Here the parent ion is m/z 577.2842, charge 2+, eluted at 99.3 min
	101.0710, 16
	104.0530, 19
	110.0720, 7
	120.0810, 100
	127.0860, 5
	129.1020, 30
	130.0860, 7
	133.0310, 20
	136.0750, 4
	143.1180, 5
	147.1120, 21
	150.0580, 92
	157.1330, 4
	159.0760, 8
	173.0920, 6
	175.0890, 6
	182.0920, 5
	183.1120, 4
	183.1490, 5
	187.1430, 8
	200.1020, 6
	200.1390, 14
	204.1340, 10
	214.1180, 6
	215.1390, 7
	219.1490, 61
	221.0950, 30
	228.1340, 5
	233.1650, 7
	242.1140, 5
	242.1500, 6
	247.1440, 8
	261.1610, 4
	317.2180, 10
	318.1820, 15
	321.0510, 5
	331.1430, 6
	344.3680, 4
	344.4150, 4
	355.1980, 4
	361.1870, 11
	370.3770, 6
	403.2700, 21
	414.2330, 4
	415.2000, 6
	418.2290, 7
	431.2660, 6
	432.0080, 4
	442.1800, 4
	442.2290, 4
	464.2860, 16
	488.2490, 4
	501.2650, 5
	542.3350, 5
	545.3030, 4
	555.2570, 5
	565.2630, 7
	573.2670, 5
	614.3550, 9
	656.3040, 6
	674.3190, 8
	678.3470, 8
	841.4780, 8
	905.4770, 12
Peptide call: TGTLSMTIQAM
P(correct): 70%
Neutral mass: 1152.554 Da
Fragment ions: immonium Q (101.0710) | immonium M (104.0530) | y1 (150.0580) | b2 (159.0760) | y2 (221.0950) | b3-H2O (242.1140) | y3-H2O (331.1430) | b4-H2O (355.1980) | internal TIQA (414.2330) | b5-H2O (442.2290) | b6-H2O (573.2670) | b7-H2O (674.3190)

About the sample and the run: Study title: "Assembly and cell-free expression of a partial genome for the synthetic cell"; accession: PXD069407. The sample: material: cell-free expression reaction (PURE system); time: 16 h at 37 °C; extract: tryptic digest. Protease: trypsin. The spectra were recorded on Q Exactive.